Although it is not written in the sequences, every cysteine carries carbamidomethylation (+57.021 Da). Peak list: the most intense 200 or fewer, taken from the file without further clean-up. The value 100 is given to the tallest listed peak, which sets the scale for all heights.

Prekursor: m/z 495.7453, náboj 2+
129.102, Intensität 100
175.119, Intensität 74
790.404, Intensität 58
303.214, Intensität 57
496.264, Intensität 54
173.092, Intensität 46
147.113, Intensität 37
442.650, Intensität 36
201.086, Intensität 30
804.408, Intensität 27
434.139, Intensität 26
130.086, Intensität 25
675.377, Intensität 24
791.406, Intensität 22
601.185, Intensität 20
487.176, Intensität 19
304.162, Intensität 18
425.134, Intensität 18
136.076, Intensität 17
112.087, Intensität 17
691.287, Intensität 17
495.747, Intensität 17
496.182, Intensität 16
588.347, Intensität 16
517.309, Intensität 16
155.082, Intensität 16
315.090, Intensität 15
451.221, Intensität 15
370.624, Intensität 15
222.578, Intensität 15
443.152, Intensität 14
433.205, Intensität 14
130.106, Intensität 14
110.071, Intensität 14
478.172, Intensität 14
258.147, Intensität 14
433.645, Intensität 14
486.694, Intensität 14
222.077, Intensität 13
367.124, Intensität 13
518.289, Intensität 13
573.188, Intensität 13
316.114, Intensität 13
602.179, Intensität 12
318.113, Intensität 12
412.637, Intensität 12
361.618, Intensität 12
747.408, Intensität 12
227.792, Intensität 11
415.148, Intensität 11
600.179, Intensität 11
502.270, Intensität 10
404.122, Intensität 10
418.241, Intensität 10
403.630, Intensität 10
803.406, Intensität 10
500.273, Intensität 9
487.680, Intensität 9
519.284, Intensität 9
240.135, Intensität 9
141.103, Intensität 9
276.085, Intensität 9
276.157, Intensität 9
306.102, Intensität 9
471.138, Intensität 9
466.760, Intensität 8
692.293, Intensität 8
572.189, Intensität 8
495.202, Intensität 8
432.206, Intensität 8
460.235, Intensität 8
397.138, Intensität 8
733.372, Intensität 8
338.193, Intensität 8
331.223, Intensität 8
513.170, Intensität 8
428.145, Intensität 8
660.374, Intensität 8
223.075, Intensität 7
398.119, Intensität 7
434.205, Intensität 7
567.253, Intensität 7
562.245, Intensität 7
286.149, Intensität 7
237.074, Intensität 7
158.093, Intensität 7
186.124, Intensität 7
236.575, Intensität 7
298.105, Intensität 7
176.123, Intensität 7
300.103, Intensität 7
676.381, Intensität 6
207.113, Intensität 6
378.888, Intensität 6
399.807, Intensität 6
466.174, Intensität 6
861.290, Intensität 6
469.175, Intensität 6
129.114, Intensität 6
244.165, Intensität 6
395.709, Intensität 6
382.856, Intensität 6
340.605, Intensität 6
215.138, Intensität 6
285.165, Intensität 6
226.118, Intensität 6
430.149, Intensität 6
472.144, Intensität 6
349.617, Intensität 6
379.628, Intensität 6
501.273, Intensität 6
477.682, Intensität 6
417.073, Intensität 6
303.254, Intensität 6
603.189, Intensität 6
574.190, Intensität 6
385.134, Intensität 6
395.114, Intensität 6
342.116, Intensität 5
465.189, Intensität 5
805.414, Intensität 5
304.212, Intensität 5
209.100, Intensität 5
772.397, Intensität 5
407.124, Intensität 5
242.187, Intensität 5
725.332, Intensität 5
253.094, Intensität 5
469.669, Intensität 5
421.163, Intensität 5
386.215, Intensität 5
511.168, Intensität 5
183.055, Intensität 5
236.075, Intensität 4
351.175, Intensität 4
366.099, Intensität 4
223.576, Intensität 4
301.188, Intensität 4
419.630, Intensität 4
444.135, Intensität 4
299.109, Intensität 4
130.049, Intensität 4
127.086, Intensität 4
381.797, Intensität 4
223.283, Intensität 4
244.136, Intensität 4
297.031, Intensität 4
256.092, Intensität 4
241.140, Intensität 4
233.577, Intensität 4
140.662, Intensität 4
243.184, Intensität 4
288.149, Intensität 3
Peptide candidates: {"AEDSAVDKR": "99%"}
Modified residues: none
Monoisotopic mass: 989.4778 Da
Neutral mass: 989.476 Da
Order taken from the database: A1-E2
Fragment matches:
y1: 175.119
y7: 790.404
y2: 303.214
a2: 173.092
b2: 201.086
y6: 675.377
y7 isotope: 791.406
immonium R-17: 112.087
precursor^2+: 495.747
y5: 588.347
y4: 517.309
y8-18^2+: 451.221
internal SAV: 258.147
b3: 316.114
y3: 418.241
internal SAV-18: 240.135
y6^2+: 338.193
y1-17: 158.093
b3-18: 298.105
y1 isotope: 176.123
y6 isotope: 676.381
immonium R: 129.114
y7^2+: 395.709
b4-18: 385.134
y7-18: 772.397
internal SAV-18 isotope: 241.140

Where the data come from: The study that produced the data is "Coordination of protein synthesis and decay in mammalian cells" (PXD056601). Sample: Mus musculus. The protein sample was treated with trypsin for digestion. Spectra were recorded on Orbitrap Exploris 480 using HCD fragmentation.